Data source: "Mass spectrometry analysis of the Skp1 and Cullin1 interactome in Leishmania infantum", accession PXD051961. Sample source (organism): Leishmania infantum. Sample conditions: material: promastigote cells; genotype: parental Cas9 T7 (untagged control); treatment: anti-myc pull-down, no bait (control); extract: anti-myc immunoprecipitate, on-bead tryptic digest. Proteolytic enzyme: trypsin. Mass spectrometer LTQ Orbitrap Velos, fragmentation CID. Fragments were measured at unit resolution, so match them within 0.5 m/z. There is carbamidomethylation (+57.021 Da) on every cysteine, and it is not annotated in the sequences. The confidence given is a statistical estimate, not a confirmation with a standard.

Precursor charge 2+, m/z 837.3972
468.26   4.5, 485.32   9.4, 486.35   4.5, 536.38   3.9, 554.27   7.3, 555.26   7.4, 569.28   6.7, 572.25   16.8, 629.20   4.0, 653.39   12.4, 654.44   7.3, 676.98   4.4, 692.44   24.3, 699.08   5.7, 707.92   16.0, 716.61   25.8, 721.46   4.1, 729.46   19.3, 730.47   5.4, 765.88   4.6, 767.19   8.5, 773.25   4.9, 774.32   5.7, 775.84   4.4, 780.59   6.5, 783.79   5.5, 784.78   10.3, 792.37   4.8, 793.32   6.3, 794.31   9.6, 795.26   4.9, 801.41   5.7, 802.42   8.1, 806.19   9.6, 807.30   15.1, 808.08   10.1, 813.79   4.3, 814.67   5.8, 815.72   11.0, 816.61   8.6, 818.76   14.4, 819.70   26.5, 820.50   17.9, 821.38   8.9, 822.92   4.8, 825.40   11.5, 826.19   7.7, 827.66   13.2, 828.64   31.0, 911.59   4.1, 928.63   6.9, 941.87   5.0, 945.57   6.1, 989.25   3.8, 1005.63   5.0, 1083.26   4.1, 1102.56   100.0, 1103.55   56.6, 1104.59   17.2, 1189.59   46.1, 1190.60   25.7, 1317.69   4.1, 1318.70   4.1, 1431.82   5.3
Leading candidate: IENQSPYLCTSSFK (confidence 99%)
Chemical formula: C73H112N18O25S
Calculated monoisotopic mass: 1672.7767 Da
Mass error: +1.9 ppm
Protein match: Ubiquitin-2_like_Rad60_SUMO-like_-_putative (LINF_250028700, A0A6L0XI26)
Location: 128-141
Observed mass: 1672.780 Da
Stretches of unproven order: I1-E2, Y7-L8, T10-K14
Labelled peaks: 485.32 b4, 554.27 b5-H2O, 555.26 b5-NH3, 569.28 y5, 572.25 b5, 716.61 y12++, 729.46 y6, 730.47 y6 isotope, 825.40 y7-NH3, 828.64 p-H2O++, 945.57 b8, 1005.63 y8, 1102.56 y9, 1103.55 y9 isotope, 1189.59 y10, 1190.60 y10 isotope, 1317.69 y11, 1318.70 y11 isotope, 1431.82 y12